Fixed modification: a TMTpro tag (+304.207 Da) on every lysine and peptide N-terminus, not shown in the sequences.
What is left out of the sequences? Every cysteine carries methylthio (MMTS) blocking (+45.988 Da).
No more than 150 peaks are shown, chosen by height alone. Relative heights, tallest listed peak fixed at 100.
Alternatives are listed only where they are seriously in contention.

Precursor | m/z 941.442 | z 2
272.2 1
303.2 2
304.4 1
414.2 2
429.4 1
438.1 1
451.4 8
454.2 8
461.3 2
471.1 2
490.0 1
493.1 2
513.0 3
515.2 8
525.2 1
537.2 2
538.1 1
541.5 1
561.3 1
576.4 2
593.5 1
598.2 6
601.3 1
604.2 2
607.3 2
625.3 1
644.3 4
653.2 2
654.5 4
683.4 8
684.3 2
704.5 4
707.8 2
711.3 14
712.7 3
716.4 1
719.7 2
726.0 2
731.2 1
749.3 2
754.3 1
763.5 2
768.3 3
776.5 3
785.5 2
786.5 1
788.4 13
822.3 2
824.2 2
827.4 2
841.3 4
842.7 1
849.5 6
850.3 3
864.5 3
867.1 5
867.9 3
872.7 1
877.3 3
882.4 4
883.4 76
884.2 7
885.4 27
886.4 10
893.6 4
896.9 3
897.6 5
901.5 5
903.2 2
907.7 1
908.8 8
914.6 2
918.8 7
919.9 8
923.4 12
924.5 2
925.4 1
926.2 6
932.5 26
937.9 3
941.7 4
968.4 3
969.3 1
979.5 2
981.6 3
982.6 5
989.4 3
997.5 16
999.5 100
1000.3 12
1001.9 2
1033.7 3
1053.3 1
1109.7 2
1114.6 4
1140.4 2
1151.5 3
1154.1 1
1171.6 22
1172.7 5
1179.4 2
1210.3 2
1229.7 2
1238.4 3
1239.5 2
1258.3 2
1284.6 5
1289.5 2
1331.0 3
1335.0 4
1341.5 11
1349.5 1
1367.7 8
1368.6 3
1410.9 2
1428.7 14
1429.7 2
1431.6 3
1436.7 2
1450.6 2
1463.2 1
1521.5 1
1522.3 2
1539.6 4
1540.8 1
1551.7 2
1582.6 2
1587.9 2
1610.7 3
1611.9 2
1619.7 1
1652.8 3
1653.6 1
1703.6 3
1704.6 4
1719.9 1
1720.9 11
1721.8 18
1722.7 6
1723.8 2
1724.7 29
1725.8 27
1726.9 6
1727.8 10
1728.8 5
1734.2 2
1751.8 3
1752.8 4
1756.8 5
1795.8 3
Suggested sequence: CSGIGDNPGSETAAPR
Probability: 99%
Other contenders: none found
Mods: only the fixed ones | Bonds covered: 13 of 15 | Observed mass: 1880.869 Da | Residues the ladder does not order: P15-R16
Assigned peaks: y4 414.2; b1 454.2; y5 515.2; b3 598.2; y6 644.3; a4 683.4; b4 711.3; y8 788.4; b6 883.4; b6 iso1 884.2; y9 885.4; y9 iso1 886.4; parent-H2O²⁺ 932.5; b7-H2O 979.5; y10-NH3 982.6; b7 997.5; y10 999.5; y11 1114.6; b9 1151.5; y12 1171.6; y12 iso1 1172.7; y13 1284.6; y14 1341.5; b11 1367.7; b11 iso1 1368.6; y15 1428.7; y15 iso1 1429.7; b14 1610.7

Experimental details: Sample organism: Homo sapiens. Streptavidin pull-down of biotinylated proteins, on-bead LysC/trypsin digestion, TMTpro 16-plex labelling, high-pH reversed-phase fractionation into 5 fractions; nanoLC C18 on Orbitrap Fusion Lumos, SPS-MS3 reporter quantitation. Protein digestion was performed with trypsin. Setup: Orbitrap Fusion Lumos, CID. The fragment scans are low resolution (about ±0.5 m/z).